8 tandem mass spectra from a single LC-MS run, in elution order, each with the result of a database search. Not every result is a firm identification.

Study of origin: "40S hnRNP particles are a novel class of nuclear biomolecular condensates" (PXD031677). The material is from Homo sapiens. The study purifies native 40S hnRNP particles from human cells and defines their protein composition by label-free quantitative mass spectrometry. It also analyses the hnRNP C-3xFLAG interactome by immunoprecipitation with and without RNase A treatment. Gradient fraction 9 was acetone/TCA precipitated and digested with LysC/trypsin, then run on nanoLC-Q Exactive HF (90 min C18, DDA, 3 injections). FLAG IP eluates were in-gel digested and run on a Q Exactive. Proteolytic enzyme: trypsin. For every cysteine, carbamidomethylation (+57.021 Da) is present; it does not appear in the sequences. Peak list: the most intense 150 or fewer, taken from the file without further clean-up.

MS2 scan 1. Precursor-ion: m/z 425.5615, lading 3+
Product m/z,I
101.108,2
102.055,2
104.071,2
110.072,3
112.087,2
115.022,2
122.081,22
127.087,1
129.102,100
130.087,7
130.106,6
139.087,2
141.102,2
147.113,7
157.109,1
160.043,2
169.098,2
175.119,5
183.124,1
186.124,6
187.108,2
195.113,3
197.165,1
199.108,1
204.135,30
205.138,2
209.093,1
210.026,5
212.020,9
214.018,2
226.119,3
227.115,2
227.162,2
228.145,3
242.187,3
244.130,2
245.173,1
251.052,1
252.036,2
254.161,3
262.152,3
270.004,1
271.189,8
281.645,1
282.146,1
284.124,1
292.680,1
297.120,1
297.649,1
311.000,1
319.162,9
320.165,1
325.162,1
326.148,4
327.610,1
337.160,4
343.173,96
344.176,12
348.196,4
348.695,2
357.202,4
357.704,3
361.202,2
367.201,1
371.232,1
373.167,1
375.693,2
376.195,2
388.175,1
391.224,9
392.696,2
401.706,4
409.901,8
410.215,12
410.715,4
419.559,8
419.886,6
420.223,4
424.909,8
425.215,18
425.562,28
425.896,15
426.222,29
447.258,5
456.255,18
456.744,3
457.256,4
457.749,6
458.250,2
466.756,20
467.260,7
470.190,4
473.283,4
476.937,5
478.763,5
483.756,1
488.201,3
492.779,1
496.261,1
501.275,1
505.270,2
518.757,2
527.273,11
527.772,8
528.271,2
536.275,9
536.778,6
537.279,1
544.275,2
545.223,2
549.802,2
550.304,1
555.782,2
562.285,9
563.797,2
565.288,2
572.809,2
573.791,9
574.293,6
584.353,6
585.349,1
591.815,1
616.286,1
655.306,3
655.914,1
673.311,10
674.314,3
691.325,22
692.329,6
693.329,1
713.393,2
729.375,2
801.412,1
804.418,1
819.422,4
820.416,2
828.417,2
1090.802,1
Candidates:
#1 RADIKEDKDGK (prob. 0.99)
Modifications: none | Theoretical neutral mass: 1273.6626 Da | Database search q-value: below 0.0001 | Protein's organism: Homo sapiens
Interpreted peaks: 147.11: y1 | 204.14: y2 | 319.16: y3 | 447.26: y4 | 562.29: y5 | 281.65: y5^2 | 691.33: y6 | 819.42: y7 | 410.22: y7^2 | 466.76: y8^2 | 228.15: b2 | 343.17: b3 | 456.26: b4 | 584.35: b5 | 292.68: b5^2 | 713.39: b6 | 357.20: b6^2 | 828.42: b7 | 478.76: b8^2 | 536.28: b9^2 | 129.10: y1-H2O | 130.09: y1-NH3 | 186.12: y2-H2O | 187.11: y2-NH3 | 544.28: y5-H2O | 673.31: y6-H2O | 337.16: y6-H2O^2 | 801.41: y7-H2O | 401.71: y7-NH3^2 | 457.75: y8-H2O^2 | 325.16: b3-H2O | 326.15: b3-NH3 | 348.20: b6-H2O^2 | 527.27: b9-H2O^2 | 555.78: b10-H2O^2 | 419.56: p-H2O^3 | 419.89: p-NH3^3 | 425.56: p^3 | 242.19: int(IK) | 244.13: int(DK) | 371.23: int(IKE) | 488.20: int(EDKD) | 101.11: imm K | 102.06: imm E | 112.09: imm R-NH3 | 130.11: y1-H2O+i | 205.14: y2+i | 282.15: y5^2+i | 320.17: y3+i | 344.18: b3+i | 348.70: b6-H2O^2+i | 357.70: b6^2+i | 410.72: y7^2+i | 420.22: p-NH3^3+i | 425.90: p^3+i | 457.26: b4+i | 458.25: y8-H2O^2+i | 467.26: y8^2+i | 527.77: b9-H2O^2+i | 528.27: b9-H2O^2+2i | 536.78: b9^2+i | 537.28: b9^2+2i | 674.31: y6-H2O+i | 692.33: y6+i | 693.33: y6+2i

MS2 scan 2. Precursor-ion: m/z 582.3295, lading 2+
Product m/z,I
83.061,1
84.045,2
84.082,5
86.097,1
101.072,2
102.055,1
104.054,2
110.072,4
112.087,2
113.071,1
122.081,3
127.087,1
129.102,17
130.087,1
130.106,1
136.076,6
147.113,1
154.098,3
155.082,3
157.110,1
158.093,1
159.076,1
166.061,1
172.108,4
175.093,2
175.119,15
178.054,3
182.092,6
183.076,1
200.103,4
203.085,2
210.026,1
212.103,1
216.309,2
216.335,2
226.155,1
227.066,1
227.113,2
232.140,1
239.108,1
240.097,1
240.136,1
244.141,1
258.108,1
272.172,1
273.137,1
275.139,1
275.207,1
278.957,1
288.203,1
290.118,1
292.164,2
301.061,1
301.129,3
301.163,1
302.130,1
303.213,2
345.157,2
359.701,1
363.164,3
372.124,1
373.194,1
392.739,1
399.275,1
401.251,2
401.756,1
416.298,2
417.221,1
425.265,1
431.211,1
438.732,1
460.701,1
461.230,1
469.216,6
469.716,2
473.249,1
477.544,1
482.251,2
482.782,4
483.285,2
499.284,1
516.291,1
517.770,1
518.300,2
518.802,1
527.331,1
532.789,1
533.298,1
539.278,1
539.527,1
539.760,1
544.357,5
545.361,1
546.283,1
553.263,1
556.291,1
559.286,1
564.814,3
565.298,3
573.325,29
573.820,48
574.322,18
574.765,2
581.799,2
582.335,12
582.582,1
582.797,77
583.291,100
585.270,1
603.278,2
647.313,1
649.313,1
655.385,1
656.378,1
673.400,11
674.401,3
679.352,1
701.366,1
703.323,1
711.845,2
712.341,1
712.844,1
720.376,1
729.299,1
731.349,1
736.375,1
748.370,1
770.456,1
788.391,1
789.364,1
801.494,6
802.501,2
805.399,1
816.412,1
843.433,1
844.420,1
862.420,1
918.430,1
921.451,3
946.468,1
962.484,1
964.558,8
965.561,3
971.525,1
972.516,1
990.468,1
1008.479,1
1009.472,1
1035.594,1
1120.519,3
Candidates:
#1 QAYKEQIKR (prob. 0.99)
Modifications: none | Theoretical neutral mass: 1162.6459 Da | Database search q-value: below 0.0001 | Protein's organism: Homo sapiens
Interpreted peaks: 175.12: y1 | 303.21: y2 | 416.30: y3 | 544.36: y4 | 673.40: y5 | 801.49: y6 | 401.25: y6^2 | 964.56: y7 | 482.78: y7^2 | 1035.59: y8 | 518.30: y8^2 | 200.10: b2 | 363.16: b3 | 748.37: b6 | 157.11: y1-H2O | 158.09: y1-NH3 | 399.28: y3-NH3 | 527.33: y4-NH3 | 655.39: y5-H2O | 656.38: y5-NH3 | 392.74: y6-NH3^2 | 182.09: b2-H2O | 183.08: b2-NH3 | 345.16: b3-H2O | 473.25: b4-H2O | 603.28: b5-NH3 | 843.43: b7-H2O | 844.42: b7-NH3 | 971.53: b8-H2O | 972.52: b8-NH3 | 101.07: a1 | 172.11: a2 | 573.33: p-H2O^2 | 573.82: p-NH3^2 | 240.10: int(EQ-H2O) | 258.11: int(EQ) | 292.16: int(YK) | 499.28: int(KEQI) | 84.05: imm E-H2O | 84.08: imm K-NH3 | 86.10: imm L/I | 102.06: imm E | 112.09: imm R-NH3 | 136.08: imm Y | 401.76: y6^2+i | 483.29: y7^2+i | 518.80: y8^2+i | 545.36: y4+i | 574.32: p-NH3^2+i | 674.40: y5+i | 802.50: y6+i | 965.56: y7+i
Probably co-isolated: SRGQGYVGGQR [z=2] - 244.14: b2 | 301.16: b3 | 417.22: y4 | 516.29: y5 | 679.35: y6 | 736.38: y7 | 805.40: b8 | 862.42: b9 | 921.45: y9

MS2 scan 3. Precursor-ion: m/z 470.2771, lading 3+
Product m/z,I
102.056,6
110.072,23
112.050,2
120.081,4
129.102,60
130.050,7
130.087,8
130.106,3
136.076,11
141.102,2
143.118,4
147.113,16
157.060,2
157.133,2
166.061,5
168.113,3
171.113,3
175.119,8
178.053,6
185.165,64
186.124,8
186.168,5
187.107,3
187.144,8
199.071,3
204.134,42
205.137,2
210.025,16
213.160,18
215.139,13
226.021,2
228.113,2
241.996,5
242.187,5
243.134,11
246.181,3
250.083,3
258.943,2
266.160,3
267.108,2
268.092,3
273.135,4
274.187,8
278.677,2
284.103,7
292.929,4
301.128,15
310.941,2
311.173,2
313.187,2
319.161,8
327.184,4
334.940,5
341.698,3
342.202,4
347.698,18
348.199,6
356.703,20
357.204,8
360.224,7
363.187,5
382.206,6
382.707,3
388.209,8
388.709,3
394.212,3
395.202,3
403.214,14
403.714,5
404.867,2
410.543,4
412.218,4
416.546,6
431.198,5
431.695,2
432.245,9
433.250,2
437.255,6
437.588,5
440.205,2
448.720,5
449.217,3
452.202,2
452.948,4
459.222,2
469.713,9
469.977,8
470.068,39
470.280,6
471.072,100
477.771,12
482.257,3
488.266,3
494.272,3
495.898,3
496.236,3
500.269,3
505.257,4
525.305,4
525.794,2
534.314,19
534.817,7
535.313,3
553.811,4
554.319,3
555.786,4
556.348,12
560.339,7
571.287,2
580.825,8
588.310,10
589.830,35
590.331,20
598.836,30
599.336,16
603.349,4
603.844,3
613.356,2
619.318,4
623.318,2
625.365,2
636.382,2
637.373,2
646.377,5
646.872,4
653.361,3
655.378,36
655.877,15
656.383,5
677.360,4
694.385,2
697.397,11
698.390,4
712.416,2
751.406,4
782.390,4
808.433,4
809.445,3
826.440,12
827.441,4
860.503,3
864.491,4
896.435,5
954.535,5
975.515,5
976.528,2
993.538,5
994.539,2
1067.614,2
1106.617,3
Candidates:
#1 VLELKEHKLDGK (prob. 0.99)
Modifications: none | Theoretical neutral mass: 1407.8086 Da | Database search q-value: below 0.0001 | Protein's organism: Homo sapiens
Interpreted peaks: 147.11: y1 | 204.13: y2 | 319.16: y3 | 432.25: y4 | 560.34: y5 | 697.40: y6 | 826.44: y7 | 954.54: y8 | 477.77: y8^2 | 1067.61: y9 | 534.31: y9^2 | 598.84: y10^2 | 655.38: y11^2 | 437.26: y11^3 | 213.16: b2 | 342.20: b3 | 712.42: b6 | 603.35: b10^2 | 129.10: y1-H2O | 130.09: y1-NH3 | 186.12: y2-H2O | 187.11: y2-NH3 | 808.43: y7-H2O | 525.31: y9-H2O^2 | 589.83: y10-H2O^2 | 646.38: y11-H2O^2 | 185.17: a2 | 215.14: int(LE-CO) | 242.19: int(LK) | 243.13: int(LE) | 266.16: int(HK) | 267.11: int(EH) | 395.20: int(KEH) | 494.27: int(HKLD) | 500.27: int(ELKE) | 102.06: imm E | 110.07: imm H | 130.11: y1-H2O+i | 186.17: a2+i | 205.14: y2+i | 433.25: y4+i | 437.59: y11^3+i | 534.82: y9^2+i | 590.33: y10-H2O^2+i | 599.34: y10^2+i | 655.88: y11^2+i | 656.38: y11^2+2i | 827.44: y7+i

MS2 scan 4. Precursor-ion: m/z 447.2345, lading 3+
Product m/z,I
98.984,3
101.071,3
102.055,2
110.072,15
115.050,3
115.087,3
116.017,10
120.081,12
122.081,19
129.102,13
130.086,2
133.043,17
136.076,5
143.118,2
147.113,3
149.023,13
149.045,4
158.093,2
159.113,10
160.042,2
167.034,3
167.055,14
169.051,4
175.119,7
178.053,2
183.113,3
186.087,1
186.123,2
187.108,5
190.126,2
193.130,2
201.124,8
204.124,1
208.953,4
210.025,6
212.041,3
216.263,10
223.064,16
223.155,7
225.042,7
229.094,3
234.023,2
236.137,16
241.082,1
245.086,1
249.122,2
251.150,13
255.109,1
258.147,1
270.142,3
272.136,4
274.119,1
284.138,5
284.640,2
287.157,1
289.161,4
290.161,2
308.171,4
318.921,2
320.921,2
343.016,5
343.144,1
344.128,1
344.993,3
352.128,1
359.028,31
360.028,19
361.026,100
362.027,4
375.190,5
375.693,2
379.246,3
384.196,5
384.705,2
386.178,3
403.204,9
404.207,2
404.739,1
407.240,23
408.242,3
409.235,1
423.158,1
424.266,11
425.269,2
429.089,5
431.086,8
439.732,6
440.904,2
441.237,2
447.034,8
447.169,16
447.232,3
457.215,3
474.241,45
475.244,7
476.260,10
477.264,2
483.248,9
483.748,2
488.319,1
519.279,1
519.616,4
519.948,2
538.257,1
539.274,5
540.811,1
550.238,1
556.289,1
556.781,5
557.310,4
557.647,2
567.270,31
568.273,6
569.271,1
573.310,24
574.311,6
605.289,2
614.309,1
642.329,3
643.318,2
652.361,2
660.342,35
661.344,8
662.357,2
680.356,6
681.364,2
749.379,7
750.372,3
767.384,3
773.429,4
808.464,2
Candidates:
#1 HIGVCISVANNR (prob. 0.50)
#2 HLGVCISVANNR (prob. 0.50)
Mass alone cannot separate the I and L versions.
Interpreted peaks for the first candidate: 175.12: y1 | 289.16: y2 | 403.20: y3 | 474.24: y4 | 573.31: y5 | 287.16: y5^2 | 660.34: y6 | 773.43: y7 | 251.15: b2 | 308.17: b3 | 407.24: b4 | 204.12: b4^2 | 567.27: b5 | 284.14: b5^2 | 680.36: b6 | 767.38: b7 | 384.20: b7^2 | 158.09: y1-NH3 | 272.14: y2-NH3 | 386.18: y3-NH3 | 457.22: y4-NH3 | 556.29: y5-NH3 | 642.33: y6-H2O | 643.32: y6-NH3 | 749.38: b7-H2O | 375.19: b7-H2O^2 | 223.16: a2 | 379.25: a4 | 539.27: a5 | 652.36: a6 | 447.23: p^3 | 258.15: int(SVA) | 110.07: imm H | 133.04: imm C(cam) | 284.64: b5^2+i | 375.69: b7-H2O^2+i | 404.21: y3+i | 408.24: b4+i | 475.24: y4+i | 568.27: b5+i | 574.31: y5+i | 661.34: y6+i | 681.36: b6+i

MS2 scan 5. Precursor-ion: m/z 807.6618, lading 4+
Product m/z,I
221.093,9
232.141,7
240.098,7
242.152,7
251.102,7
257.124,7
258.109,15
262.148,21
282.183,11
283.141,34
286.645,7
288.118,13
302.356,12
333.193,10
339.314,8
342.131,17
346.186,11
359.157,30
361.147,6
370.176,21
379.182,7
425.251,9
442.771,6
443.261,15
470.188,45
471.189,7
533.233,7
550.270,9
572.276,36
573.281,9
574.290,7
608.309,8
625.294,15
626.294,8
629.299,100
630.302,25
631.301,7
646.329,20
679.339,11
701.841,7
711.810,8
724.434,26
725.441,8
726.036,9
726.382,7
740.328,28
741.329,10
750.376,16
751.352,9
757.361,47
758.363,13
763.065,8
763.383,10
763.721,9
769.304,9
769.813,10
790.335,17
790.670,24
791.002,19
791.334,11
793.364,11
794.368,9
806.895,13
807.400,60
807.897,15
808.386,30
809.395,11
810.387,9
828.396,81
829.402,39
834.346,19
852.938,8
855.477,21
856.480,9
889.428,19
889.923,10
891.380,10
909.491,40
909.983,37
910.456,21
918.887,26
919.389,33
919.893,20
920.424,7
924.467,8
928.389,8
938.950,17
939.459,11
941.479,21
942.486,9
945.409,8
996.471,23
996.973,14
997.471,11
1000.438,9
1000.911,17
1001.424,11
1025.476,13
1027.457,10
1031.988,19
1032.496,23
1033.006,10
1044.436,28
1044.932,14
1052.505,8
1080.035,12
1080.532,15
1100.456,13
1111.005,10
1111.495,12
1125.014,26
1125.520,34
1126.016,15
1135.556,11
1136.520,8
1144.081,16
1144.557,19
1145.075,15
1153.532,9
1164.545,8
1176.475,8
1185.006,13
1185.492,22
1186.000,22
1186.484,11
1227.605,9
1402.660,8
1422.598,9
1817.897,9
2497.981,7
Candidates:
#1 LNGHQLENHALKVSYIPDEQIAQGPENGR (prob. 0.90)
Modifications: none | Theoretical neutral mass: 3226.6119 Da | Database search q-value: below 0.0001 | Protein's organism: Homo sapiens
Interpreted peaks: 232.14: y2 | 346.19: y3 | 572.28: y5 | 286.65: y5^2 | 629.30: y6 | 757.36: y7 | 379.18: y7^2 | 828.40: y8 | 941.48: y9 | 550.27: b5 | 1227.61: b11 | 852.94: b15^2 | 909.49: b16^2 | 1080.04: b19^2 | 1144.08: b20^2 | 763.07: b20^3 | 740.33: y7-NH3 | 370.18: y7-H2O^2 | 810.39: y8-H2O | 924.47: y9-NH3 | 1052.51: y10-NH3 | 646.33: b6-NH3 | 889.43: b8-NH3 | 1025.48: b9-H2O | 1135.56: b20-NH3^2 | 257.12: int(AQG) | 283.14: int(QGP) | 342.13: int(PDE) | 470.19: int(PDEQ) | 471.19: int(PDEQ)+i | 573.28: y5+i | 574.29: y5+2i | 630.30: y6+i | 631.30: y6+2i | 741.33: y7-NH3+i | 758.36: y7+i | 829.40: y8+i | 942.49: y9+i | 1080.53: b19^2+i

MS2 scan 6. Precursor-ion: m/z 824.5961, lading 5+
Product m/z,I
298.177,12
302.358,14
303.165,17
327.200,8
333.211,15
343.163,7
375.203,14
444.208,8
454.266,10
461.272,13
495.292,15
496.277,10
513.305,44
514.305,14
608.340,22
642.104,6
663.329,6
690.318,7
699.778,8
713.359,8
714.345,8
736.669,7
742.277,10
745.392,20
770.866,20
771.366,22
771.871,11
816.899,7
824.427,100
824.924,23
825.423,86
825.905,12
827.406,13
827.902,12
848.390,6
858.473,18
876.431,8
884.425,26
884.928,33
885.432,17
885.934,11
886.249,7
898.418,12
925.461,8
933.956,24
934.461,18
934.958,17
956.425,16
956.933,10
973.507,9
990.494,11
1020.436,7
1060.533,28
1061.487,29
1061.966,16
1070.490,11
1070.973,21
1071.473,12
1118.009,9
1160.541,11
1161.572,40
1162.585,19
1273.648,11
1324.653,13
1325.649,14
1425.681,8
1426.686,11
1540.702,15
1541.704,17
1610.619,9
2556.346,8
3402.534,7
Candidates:
#1 SKSPLPPEEEAKDEEEDQTLVNLDTYTSDLHFQVSK (prob. 0.99)
Modifications: none | Theoretical neutral mass: 4117.9492 Da | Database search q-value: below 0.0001 | Protein's organism: Homo sapiens
Interpreted peaks: 333.21: y3 | 461.27: y4 | 608.34: y5 | 745.39: y6 | 858.47: y7 | 973.51: y8 | 1060.53: y9 | 1161.57: y10 | 1324.65: y11 | 1425.68: y12 | 713.36: y12^2 | 1540.70: y13 | 770.87: y13^2 | 827.41: y14^2 | 884.43: y15^2 | 933.96: y16^2 | 990.49: y17^2 | 303.17: b3 | 513.31: b5 | 898.42: b16^2 | 1070.49: b19^2 | 925.46: y16-NH3^2 | 495.29: b5-H2O | 496.28: b5-NH3 | 1061.49: b19-H2O^2 | 1061.97: b19-NH3^2 | 1118.01: b20-H2O^2 | 298.18: int(SPL) | 327.20: int(LVN) | 343.16: int(NLD) | 375.20: int(FQV) | 444.21: int(EAKD) | 663.33: int(PLPPEE) | 514.31: b5+i | 771.37: y13^2+i | 771.87: y13^2+2i | 827.90: y14^2+i | 884.93: y15^2+i | 885.43: y15^2+2i | 885.93: y15^2+3i | 934.46: y16^2+i | 934.96: y16^2+2i | 1162.59: y10+i | 1325.65: y11+i | 1426.69: y12+i | 1541.70: y13+i

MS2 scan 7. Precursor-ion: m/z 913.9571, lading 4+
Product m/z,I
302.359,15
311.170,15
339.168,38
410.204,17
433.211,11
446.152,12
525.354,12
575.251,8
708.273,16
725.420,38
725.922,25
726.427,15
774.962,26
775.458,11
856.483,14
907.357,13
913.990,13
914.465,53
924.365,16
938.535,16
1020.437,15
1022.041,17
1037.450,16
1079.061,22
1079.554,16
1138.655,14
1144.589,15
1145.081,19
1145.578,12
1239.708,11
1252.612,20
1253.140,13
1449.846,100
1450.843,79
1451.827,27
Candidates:
#1 ENLASDMYLISQMDSDQYVPITTVANLDHIKK (prob. 0.90)
Modifications: none | Theoretical neutral mass: 3651.7800 Da | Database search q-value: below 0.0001 | Protein's organism: Homo sapiens
Interpreted peaks: 525.35: y4 | 938.54: y8 | 1138.66: y10 | 1239.71: y11 | 1449.85: y13 | 725.42: y13^2 | 774.96: y14^2 | 856.48: y15^2 | 1079.06: y19^2 | 1144.59: y20^2 | 924.37: b8 | 1037.45: b9 | 339.17: b3-H2O | 410.20: b4-H2O | 907.36: b8-NH3 | 1020.44: b9-NH3 | 446.15: int(DSDQ) | 725.92: y13^2+i | 726.43: y13^2+2i | 775.46: y14^2+i | 1079.55: y19^2+i | 1145.08: y20^2+i | 1145.58: y20^2+2i | 1450.84: y13+i

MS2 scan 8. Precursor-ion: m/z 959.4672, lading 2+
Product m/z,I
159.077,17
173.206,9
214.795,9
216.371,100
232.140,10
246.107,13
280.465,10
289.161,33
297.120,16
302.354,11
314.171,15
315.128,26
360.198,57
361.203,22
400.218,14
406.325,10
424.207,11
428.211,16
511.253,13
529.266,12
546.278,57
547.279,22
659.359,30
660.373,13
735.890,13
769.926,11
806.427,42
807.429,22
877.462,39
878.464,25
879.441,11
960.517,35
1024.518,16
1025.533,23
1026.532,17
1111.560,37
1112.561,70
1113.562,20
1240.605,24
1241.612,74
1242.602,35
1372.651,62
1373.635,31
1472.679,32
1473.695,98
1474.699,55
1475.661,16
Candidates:
#1 KHGLVDFEGEM[Oxidation]LWQGR (prob. 0.90)
Modifications: oxidation on M11 | Theoretical neutral mass: 1916.9203 Da | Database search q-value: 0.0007 | Protein's organism: Homo sapiens
Interpreted peaks: 232.14: y2 | 360.20: y3 | 546.28: y4 | 659.36: y5 | 1372.65: b12 | 361.20: y3+i | 547.28: y4+i